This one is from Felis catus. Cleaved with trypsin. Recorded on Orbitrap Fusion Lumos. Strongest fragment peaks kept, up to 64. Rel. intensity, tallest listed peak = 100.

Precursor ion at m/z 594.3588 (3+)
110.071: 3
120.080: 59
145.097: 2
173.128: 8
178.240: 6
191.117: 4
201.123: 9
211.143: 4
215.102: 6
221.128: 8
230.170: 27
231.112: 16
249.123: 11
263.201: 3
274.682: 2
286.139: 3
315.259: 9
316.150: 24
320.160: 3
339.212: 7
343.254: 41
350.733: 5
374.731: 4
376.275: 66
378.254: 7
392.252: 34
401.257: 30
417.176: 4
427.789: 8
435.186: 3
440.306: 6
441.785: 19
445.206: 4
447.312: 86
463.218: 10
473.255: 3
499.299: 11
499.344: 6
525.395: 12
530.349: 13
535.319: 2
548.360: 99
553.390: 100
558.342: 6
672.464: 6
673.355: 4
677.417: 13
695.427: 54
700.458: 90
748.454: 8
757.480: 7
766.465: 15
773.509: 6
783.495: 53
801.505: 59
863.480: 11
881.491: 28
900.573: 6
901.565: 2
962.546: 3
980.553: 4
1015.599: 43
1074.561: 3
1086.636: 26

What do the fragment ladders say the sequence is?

Precursor record: m/z 594.3588 | charge 3+ | neutral mass 1780.055 Da.

Here is the y series, read from the C-terminus and starting from water plus a proton (19.018):
y1 376.275: +357.257 = K(+229.16)
y2 447.312: +71.037 = A
y3 548.360: +101.048 = T
y4 695.427: +147.067 = F
y5 766.465: +71.038 = A
y6 881.491: +115.026 = D
y7 980.553: +99.062 = V
What remains between the final y ion and the whole peptide (MH+)? 800.51 = residues not identified by this step

b ladder, starting at 1.007 for a proton, read from the N-terminus:
b1 343.254: +342.247 = L/I with the terminal +229.16
b2 440.306: +97.052 = P
b3 553.390: +113.084 = L/I
b4 700.458: +147.068 = F
b5 801.505: +101.047 = T
b6 900.573: +99.068 = V
b7 1015.599: +115.026 = D
b8 1086.636: +71.037 = A

Peptide matched to the spectrum: [+229.1629]-LPIFTVDAFTAK[+229.1629], computed mass 1780.054 Da. The steps do not tell L from I, so the letters chosen there are not shown by the ladders.

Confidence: secure
Interpreted peaks:
b3: 553.390
y3: 548.360
b4: 700.458
y2: 447.312
y1: 376.275
imm. F: 120.080
b5: 801.505
y4: 695.427
b5-H2O: 783.495
b7: 1015.599
b1: 343.254
y6: 881.491
cleaved tag: 230.170
b8: 1086.636
int TVD: 316.150
int FT-H2O: 231.112
y5: 766.465
y4-H2O: 677.417
y3-H2O: 530.349
a3: 525.395
int FT: 249.123
y6-H2O: 863.480
int FTVD: 463.218
a1: 315.259
int TV: 201.123
y5-H2O: 748.454
int TV-CO: 173.128
int FT-CO: 221.128
y4-H2O++: 339.212
b6: 900.573
b2: 440.306
a4: 672.464
a5: 773.509
int VD: 215.102
y5-H2O++: 374.731
y7: 980.553
int PIFTVD: 673.355
int PI: 211.143
y7-H2O: 962.546
int VDA: 286.139
int AFT: 320.160
int DAFT: 435.186
y3++: 274.682